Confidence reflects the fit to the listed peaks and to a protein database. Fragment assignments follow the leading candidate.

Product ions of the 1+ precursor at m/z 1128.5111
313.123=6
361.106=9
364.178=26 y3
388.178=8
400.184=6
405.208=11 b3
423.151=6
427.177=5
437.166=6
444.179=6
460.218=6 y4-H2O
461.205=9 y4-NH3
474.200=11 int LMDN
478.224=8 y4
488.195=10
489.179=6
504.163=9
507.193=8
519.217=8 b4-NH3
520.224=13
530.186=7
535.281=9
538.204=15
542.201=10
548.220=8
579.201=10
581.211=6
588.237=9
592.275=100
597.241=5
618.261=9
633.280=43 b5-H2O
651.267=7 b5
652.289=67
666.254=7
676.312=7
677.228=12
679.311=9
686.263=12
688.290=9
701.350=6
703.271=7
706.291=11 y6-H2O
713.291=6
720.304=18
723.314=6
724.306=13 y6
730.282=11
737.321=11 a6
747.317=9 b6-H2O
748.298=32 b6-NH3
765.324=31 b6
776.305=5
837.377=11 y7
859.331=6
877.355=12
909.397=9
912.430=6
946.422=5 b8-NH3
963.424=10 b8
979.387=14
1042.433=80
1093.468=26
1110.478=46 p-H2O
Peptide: QYLMDNPTF
Probability correct: 0.90
Could also be: -
Molecular formula: C51H73N11O16S
Intensity explained: 33%
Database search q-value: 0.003
Protein: Pre-mRNA-processing factor 40 homolog A (PRPF40A, O75400)
Species: Homo sapiens
Order not fixed by the main ion series: Q1-Y2, M4-D5, P7-T8

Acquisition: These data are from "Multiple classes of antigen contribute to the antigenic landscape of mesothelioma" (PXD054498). Sample source (organism): Homo sapiens. Protease digestion: not performed. The instrument used was Bruker Daltonics timsTOF series.